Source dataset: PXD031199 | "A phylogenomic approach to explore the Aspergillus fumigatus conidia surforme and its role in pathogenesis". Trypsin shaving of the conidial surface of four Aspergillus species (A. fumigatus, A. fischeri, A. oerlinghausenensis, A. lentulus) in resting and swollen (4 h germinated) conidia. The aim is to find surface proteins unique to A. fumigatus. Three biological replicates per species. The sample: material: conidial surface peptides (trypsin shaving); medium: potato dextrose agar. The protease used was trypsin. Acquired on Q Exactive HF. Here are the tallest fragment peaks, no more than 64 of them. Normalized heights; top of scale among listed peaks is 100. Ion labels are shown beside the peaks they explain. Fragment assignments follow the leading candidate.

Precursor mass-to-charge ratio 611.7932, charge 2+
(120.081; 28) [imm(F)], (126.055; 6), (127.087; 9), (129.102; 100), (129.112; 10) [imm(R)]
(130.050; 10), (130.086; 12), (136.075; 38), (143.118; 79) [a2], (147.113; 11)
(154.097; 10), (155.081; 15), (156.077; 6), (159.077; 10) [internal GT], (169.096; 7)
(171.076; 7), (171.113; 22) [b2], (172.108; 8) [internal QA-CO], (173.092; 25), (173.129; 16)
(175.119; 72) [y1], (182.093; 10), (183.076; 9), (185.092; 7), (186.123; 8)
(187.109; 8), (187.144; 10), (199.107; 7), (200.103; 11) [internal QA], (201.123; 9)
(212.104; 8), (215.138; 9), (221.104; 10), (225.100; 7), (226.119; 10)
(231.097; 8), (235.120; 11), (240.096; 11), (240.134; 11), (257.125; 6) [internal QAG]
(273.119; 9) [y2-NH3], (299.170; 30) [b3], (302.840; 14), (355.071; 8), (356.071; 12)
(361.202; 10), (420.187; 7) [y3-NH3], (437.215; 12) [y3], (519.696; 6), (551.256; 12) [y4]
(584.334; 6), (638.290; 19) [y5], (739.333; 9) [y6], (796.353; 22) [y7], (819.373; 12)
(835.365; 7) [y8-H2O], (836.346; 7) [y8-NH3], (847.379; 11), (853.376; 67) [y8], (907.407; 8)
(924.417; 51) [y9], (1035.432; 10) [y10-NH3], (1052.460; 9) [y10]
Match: GIQAGGTSNFDR (prob. 99%)
Modifications: none
Calculated mass: 1221.5738 Da
Precursor mass error: -1.6 ppm
Share of listed intensity explained: 50%
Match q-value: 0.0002
Precursor neutral mass: 1221.572 Da
Order not fixed by the main ion series: G1-I2, F10-D11